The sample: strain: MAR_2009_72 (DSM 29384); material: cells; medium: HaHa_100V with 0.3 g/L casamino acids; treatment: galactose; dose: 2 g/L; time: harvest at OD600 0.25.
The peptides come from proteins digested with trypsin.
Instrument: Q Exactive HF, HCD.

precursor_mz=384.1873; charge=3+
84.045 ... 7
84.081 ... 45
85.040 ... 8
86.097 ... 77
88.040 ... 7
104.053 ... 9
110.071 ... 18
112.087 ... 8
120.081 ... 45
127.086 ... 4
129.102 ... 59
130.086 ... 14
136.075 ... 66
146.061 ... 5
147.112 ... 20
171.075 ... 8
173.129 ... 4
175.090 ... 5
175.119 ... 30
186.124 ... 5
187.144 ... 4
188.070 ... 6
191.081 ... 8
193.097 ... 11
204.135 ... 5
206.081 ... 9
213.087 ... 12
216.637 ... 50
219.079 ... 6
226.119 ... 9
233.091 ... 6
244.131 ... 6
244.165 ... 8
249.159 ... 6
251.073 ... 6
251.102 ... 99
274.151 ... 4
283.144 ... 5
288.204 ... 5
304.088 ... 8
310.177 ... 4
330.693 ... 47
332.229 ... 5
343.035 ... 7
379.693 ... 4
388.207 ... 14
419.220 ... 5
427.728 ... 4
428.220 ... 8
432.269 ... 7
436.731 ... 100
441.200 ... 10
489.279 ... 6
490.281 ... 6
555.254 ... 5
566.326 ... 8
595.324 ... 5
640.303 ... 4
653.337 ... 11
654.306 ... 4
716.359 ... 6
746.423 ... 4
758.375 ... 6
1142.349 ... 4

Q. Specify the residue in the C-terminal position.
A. That is arginine (R).

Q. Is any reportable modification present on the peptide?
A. No, none to report.

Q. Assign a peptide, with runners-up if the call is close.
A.
  DYPDLDTRR (confidence 0.99)

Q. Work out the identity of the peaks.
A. 86.097 Imm-L/I, 88.040 a1, 112.087 Imm-R-NH3, 136.075 Imm-Y, 175.119 y1, 213.087 int. PD, 216.637 y3²⁺, 251.102 a2, 274.151 y4²⁺, 330.693 y5²⁺, 379.693 y6-NH3²⁺, 388.207 y6²⁺, 427.728 y7-H2O²⁺, 428.220 y7-NH3²⁺, 432.269 y3, 436.731 y7²⁺, 441.200 int. PDLD, 758.375 y6-NH3

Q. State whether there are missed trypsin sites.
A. It contains 1, located after R8.

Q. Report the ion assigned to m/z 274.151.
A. The peak at m/z 274.151 is assigned to y4²⁺, which represents the last 4 residues (DTRR), charge 2+.

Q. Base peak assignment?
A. At m/z 436.731: y7²⁺, corresponding to the last 7 residues (PDLDTRR), charge 2+.

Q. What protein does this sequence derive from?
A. NADH:ubiquinone reductase (non-electrogenic) (SAMN05192540_0091, A0A1H4J2S1, Maribacter dokdonensis), residues 190 to 198 (other genes whose proteins hold it: 2).